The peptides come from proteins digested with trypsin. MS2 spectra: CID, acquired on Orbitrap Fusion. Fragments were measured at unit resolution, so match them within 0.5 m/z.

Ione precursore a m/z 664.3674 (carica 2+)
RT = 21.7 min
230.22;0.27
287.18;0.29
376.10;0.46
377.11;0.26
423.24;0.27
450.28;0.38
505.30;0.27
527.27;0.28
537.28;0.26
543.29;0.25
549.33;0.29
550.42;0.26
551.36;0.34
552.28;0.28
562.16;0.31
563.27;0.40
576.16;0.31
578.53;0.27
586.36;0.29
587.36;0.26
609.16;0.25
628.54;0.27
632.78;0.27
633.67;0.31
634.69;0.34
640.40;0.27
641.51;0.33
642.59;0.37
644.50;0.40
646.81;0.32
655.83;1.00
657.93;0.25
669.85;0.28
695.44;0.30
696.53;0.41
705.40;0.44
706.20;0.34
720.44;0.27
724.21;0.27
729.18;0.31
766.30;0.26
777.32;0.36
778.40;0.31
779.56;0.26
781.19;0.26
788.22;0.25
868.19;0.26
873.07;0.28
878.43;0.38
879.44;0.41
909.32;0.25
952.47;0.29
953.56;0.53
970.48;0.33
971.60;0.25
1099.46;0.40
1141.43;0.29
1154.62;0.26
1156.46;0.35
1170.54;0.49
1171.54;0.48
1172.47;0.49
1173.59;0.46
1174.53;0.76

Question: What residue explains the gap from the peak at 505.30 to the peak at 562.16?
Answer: A difference of 56.86 is observed; it matches glycine (G), residue mass 57.02.

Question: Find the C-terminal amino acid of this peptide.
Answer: Lysine (K).

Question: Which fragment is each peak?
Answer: 376.10 (y1 +K[+229.1629]), 505.30 (y2 +E), 562.16 (y3 +G), 720.44 (y5 +SA), 777.32 (y6 +G), 878.43 (y7 +T), 287.18 (b1 +[+229.1629]-G), 450.28 (b2 +Y), 551.36 (b3 +T), 695.44 (b5 +GS), 766.30 (b6 +A), 952.47 (b8 +GE)

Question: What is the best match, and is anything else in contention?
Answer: [+229.1629]-GYTGSAGEK[+229.1629] (0.99)